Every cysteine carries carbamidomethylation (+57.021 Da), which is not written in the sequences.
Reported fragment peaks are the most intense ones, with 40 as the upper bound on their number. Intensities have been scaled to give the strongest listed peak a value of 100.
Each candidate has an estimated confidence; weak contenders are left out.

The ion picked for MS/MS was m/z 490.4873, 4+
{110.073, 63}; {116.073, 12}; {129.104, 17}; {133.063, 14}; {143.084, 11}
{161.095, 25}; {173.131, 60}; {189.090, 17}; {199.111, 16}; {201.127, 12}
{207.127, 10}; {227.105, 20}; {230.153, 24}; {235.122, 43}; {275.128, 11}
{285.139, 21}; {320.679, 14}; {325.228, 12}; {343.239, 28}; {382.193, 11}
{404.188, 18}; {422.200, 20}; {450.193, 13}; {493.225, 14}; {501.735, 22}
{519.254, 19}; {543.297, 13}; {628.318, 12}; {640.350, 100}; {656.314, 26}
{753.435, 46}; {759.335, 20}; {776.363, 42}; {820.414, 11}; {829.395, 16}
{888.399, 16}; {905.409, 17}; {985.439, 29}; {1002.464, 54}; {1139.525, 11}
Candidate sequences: {"TSLPHFHHPETSRPDSN": 0.90}
PTMs: none
Theoretical neutral mass: 1957.9031 Da
Precursor mass error: +8.7 ppm
Intensity explained: 45%
Bond coverage: 7 of 16
Protein match: Dematin (DMTN, Q08495)
Position in protein: 123-139
Organism: Homo sapiens
Precursor neutral mass: 1957.920 Da
Residues whose order the peaks leave open: T1-S2, P4-H7, T11-S16
Marked peaks: immonium H 110.073 | y1 133.063 | a2 161.095 | b2 189.090 | internal PHF 382.193 | internal HFH 422.200 | y9-NH3++ 493.225 | y9++ 501.735 | internal PHFH 519.254 | internal PHFHH 656.314 | y7-NH3 759.335 | y7 776.363 | b7 820.414 | y14++ 829.395 | y8 905.409 | y9-NH3 985.439 | y9 1002.464 | y10 1139.525

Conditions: The biological material was derived from Homo sapiens. How were the ions fragmented? By HCD.